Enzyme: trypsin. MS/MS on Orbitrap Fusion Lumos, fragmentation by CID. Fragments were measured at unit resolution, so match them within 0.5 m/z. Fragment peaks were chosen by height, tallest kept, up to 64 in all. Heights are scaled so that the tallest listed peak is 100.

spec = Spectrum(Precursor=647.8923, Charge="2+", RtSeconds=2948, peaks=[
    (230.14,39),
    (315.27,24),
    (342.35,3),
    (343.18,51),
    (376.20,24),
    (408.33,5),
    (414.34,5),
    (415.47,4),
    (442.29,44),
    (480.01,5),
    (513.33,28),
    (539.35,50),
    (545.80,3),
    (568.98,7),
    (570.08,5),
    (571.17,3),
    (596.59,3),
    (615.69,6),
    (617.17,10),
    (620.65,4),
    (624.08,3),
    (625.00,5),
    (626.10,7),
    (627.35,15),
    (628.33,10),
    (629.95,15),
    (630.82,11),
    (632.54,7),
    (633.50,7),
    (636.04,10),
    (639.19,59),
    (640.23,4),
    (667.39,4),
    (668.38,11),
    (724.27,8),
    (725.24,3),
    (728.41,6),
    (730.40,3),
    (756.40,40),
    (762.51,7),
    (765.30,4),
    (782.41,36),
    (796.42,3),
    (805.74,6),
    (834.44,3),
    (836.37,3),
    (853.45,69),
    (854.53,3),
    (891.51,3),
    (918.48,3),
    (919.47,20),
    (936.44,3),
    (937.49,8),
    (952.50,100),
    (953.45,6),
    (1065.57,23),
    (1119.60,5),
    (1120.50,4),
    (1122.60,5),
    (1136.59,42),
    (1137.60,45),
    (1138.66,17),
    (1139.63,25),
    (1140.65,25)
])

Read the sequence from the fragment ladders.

At charge 2+, a precursor m/z of 647.8923 gives a neutral mass of 1293.770 Da.

Reading the y ions from the C-terminus, with water plus a proton (19.018) as the start:
y1 376.20: +357.18 = K(+229.16)
y2 539.35: +163.15 = Y
y3 668.38: +129.03 = E
y4 782.41: +114.03 = N
y5 853.45: +71.04 = A
y6 952.50: +99.05 = V
From the last y ion up to MH+: 342.28 = L/I with the terminal +229.16

b ions read from the N-terminal end; the starting point is a proton (1.007):
b1 343.18: +342.17 = L/I with the terminal +229.16
b2 442.29: +99.11 = V
b3 513.33: +71.04 = A
b4 627.35: +114.02 = N
b5 756.40: +129.05 = E
b6 919.47: +163.07 = Y
End of the b ladder to MH+ - H2O: 357.30 = K(+229.16)

We match the spectrum to (tmt)-IVANEYK(tmt), calculated mass 1293.770 Da. The steps do not tell L from I, so the letters chosen there are not shown by the ladders.

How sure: secure
Annotation: 952.50 y6, 853.45 y5, 639.19 precursor-H2O 2+, 343.18 b1, 539.35 y2, 442.29 b2, 756.40 b5, 782.41 y4, 513.33 b3, 315.27 a1, 376.20 y1, 919.47 b6, 627.35 b4, 668.38 y3, 953.45 y6 iso1, 728.41 a5, 414.34 a2, 765.30 y4-NH3, 836.37 y5-NH3, 854.53 y5 iso1, 891.51 a6